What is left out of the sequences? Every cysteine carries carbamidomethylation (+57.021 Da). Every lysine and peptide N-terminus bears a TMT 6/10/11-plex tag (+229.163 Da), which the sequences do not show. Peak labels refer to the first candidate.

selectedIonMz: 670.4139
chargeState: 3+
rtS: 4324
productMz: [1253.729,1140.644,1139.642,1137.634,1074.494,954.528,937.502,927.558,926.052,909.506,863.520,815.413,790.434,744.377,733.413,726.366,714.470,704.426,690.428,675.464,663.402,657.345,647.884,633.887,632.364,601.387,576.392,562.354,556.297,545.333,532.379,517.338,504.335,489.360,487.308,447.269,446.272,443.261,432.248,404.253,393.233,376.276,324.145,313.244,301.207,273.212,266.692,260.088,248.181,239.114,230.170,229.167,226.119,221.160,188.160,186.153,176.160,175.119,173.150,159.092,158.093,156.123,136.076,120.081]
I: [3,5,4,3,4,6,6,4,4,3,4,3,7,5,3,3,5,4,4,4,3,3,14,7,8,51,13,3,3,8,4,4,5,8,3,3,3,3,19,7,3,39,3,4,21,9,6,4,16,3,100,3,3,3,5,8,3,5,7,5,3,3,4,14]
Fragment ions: y1 +K at 376.28, y2 +Q at 504.34, y3 +P at 601.39, y4 +I at 714.47, b1 +A at 301.21, b2 +M at 432.25, b3 +L at 545.33, b4 +S at 632.36, b5 +T at 733.41, b6 +G at 790.43, b7 +F at 937.50, b8++ +K at 647.88, b9++ +I at 704.43, y2-NH3 at 487.31, a1 at 273.21, a2 at 404.25, a3 at 517.34, a7 at 909.51, int. PQ at 226.12, int. GFK at 562.35, int. TGFK at 663.40, immonium F at 120.08, cleaved tag at 230.17
Assignment: AMLSTGFKIPQK isolated at M+1 (probable)
Mods: only the fixed ones | Molecular formula: C84[13C]12H161N18[15N]3O22S | Monoisotopic mass: 2007.2159 Da | Bond coverage: 11 of 11 | Order not fixed by the main ion series: none

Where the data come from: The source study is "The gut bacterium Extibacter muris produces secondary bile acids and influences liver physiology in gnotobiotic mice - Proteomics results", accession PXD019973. Source species: Mus musculus. Mice were colonized from birth with the minimal microbiota Oligo-MM with or without Extibacter muris and fed a low-fat or high-fat diet for eight weeks. Liver proteomes were measured by TMT-labelled untargeted proteomics to assess the effect of E. muris colonization. Experimental condition: material: liver. Enzyme used for proteolysis: trypsin. Run on Q Exactive HF.